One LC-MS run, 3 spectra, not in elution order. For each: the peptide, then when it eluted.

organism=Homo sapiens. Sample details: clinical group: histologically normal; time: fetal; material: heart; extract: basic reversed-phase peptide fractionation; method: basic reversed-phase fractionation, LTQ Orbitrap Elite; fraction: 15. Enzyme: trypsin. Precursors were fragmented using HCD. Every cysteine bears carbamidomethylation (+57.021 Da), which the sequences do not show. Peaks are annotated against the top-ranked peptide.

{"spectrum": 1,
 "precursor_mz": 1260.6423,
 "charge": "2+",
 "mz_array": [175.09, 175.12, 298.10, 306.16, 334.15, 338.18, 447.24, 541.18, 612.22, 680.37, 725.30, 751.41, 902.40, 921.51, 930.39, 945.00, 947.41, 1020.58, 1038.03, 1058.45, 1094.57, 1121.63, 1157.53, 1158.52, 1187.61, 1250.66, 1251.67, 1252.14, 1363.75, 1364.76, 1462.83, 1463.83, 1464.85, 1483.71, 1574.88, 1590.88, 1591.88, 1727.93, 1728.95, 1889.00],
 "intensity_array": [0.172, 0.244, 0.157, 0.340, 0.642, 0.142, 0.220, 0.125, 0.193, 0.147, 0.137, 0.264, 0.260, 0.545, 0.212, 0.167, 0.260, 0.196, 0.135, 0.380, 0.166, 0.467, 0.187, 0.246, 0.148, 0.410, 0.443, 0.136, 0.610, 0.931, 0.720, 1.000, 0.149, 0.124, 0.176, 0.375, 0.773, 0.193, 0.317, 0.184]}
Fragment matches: 175.12 -> y1, 338.18 -> y2, 680.37 -> y5, 751.41 -> y6, 921.51 -> y8, 1020.58 -> y9, 1121.63 -> y10, 1250.66 -> y11, 1363.75 -> y12, 1462.83 -> y13, 1590.88 -> y14, 1727.93 -> y15, 334.15 -> b2, 447.24 -> b3, 930.39 -> b7, 1058.45 -> b8, 306.16 -> a2, 902.40 -> a7, 298.10 -> internal CH, 541.18 -> internal DCHQ, 1251.67 -> y11 M+1, 1364.76 -> y12 M+1, 1463.83 -> y13 M+1, 1728.95 -> y15 M+1
Best match: FWLADCHQVLETVGLATQLYR [0.99]
Eluted at 67.5 min

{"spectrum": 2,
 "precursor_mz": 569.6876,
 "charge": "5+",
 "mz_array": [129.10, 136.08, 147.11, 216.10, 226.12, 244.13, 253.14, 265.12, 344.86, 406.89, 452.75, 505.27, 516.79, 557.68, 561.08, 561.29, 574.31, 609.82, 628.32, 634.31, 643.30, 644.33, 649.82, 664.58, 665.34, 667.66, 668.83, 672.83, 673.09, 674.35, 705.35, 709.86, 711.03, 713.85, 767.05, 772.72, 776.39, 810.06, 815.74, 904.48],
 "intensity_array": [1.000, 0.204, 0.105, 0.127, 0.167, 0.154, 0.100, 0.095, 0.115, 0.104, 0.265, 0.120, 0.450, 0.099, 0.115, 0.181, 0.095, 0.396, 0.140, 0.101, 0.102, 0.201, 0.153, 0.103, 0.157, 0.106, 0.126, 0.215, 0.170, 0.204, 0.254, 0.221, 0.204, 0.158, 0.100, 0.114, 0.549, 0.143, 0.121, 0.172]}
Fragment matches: 147.11 -> y1, 505.27 -> y4, 253.14 -> y4++, 634.31 -> y5, 705.35 -> y6, 776.39 -> y7, 904.48 -> y8, 452.75 -> y8++, 516.79 -> y9++, 344.86 -> y9+++, 574.31 -> y10++, 609.82 -> y11++, 406.89 -> y11+++, 674.35 -> y12++, 709.86 -> y13++, 711.03 -> y19+++, 772.72 -> y21+++, 815.74 -> y22+++, 643.30 -> b5, 649.82 -> b11++, 713.85 -> b12++, 665.34 -> y12-H2O++, 129.10 -> a1, 244.13 -> a2
Best match: (carb)-LDKENALDRAEQAEADKKAAEDRSK [0.99]
Eluted at 28.9 min

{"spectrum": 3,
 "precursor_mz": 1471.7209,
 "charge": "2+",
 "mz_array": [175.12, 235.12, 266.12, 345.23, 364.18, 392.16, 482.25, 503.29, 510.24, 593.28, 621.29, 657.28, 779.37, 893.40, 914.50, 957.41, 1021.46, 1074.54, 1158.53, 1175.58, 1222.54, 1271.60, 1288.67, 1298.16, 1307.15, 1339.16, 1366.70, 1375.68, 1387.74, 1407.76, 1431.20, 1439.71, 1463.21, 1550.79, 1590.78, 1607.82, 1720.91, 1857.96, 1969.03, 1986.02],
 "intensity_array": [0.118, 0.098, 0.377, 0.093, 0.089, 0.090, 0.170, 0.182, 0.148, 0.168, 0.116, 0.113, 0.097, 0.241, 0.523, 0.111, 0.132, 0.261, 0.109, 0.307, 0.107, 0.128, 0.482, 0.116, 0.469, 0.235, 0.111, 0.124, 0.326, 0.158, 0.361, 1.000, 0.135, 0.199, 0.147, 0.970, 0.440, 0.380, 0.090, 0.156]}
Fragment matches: 175.12 -> y1, 345.23 -> y3, 503.29 -> y5, 914.50 -> y9, 1074.54 -> y10, 1175.58 -> y11, 1288.67 -> y12, 1387.74 -> y13, 1550.79 -> y14, 1607.82 -> y15, 1720.91 -> y16, 1857.96 -> y17, 1986.02 -> y18, 1339.16 -> y23++, 266.12 -> b3, 510.24 -> b5, 657.28 -> b6, 1307.15 -> y23-CH4SO++, 593.28 -> b6-CH4SO, 779.37 -> b7-CH4SO, 893.40 -> b8-CH4SO, 1021.46 -> b9-CH4SO, 1271.60 -> b11-CH4SO, 482.25 -> a5, 1439.71 -> precursor-CH4SO++, 1463.21 -> precursor-NH3++, 235.12 -> internal HP, 392.16 -> internal PFM(ox)
Best match: AGHPFM(ox)WNQHLGYVLTCPSNLGTGLR [0.99]
Eluted at 47.7 min